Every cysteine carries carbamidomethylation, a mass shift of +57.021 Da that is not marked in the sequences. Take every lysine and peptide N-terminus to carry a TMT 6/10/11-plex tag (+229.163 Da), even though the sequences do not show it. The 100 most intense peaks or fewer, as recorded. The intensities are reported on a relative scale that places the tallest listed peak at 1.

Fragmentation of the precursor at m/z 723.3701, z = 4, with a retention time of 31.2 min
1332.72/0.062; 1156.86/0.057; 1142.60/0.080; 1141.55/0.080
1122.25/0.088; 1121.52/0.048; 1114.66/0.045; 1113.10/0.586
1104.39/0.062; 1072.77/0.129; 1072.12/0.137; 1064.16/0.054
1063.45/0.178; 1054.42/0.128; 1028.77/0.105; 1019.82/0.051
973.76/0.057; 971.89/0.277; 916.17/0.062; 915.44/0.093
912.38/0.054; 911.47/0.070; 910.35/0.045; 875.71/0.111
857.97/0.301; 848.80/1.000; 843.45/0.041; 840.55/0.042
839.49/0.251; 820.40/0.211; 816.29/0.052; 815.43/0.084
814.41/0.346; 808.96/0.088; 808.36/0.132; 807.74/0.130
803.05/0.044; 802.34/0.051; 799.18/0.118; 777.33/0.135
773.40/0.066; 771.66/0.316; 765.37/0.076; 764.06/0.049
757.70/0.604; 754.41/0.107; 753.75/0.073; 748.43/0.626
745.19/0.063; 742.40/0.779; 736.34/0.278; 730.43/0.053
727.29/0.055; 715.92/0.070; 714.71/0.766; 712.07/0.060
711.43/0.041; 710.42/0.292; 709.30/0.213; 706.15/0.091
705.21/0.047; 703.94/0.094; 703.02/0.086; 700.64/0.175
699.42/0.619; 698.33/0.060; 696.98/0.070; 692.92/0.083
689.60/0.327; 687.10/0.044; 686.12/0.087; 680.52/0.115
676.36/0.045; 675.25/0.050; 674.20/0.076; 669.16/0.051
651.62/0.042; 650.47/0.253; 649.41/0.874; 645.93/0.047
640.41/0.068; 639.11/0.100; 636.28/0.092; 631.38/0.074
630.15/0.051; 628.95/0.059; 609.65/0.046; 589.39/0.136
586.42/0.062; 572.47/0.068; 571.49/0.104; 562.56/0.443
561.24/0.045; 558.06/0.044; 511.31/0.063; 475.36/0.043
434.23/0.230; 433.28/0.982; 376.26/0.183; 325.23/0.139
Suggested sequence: LENLPDTEDQETVDINSVSEGK
Certainty: 99%
Other possibilities: nothing close
Elemental formula: C116[13C]8H202N28[15N]2O48
Mass error: +0.6 ppm
Intensity explained: 39%
Cleavages seen: 14 of 21
Species: Homo sapiens
Order taken from the database: L1-N3, P5-D6, T7-E8, D9-E11, S19-E20
Labelled peaks:
376.26 → y1+
433.28 → y2+
649.41 → y4+
325.23 → y4++
748.43 → y5+
589.39 → y9++
639.11 → y10++
689.60 → y11++
875.71 → y14++
586.42 → b3+
699.42 → b4+
911.47 → b6+
1141.55 → b8+
571.49 → b8++
757.70 → b11++
808.36 → b12++
915.44 → b14++
971.89 → b15++
1028.77 → b16++
1072.12 → b17++
1121.52 → b18++
631.38 → y4-H2O+
730.43 → y5-H2O+
680.52 → y11-H2O++
434.23 → y2+ isotope
650.47 → y4+ isotope

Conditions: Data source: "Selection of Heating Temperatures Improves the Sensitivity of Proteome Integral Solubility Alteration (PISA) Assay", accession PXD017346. The biological material was derived from Homo sapiens. Experimental condition: material: cell line lysate. The peptides come from proteins digested with trypsin. How were the spectra acquired? On Orbitrap Fusion, using CID. MS2 resolution: low (0.5 m/z tolerance).